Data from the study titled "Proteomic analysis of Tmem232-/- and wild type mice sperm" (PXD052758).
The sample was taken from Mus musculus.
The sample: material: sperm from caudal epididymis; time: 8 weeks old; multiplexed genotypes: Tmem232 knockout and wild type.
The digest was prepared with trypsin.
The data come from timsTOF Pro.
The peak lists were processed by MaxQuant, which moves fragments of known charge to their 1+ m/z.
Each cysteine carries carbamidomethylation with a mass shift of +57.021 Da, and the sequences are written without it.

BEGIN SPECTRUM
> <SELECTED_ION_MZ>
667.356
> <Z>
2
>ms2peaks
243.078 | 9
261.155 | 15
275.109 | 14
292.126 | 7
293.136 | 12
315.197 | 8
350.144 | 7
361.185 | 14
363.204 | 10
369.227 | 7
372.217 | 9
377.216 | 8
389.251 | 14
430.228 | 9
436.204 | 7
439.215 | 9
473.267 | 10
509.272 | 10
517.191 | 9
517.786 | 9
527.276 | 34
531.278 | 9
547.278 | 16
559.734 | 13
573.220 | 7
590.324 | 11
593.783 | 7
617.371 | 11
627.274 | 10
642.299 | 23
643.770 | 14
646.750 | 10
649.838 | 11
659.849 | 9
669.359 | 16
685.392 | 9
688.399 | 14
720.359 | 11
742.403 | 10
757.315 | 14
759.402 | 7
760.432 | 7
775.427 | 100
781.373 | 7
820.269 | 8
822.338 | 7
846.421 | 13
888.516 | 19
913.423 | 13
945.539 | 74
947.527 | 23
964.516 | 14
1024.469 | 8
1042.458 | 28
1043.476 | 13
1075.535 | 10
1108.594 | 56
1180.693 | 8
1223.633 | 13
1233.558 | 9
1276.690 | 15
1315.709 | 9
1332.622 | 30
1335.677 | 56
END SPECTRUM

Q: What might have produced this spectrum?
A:
1) GPAYGLSAEVKNK: confident, 99%

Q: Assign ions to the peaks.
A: 775.427 [y7], 945.539 [y9], 1108.594 [y10], 888.516 [y8], 1276.690 [y12], 261.155 [y2], 688.399 [y6], 389.251 [y3], 590.324 [y11²⁺], 473.267 [y9²⁺]

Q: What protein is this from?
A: Calponin-1 (Cnn1, Q08091), residues 9 to 21.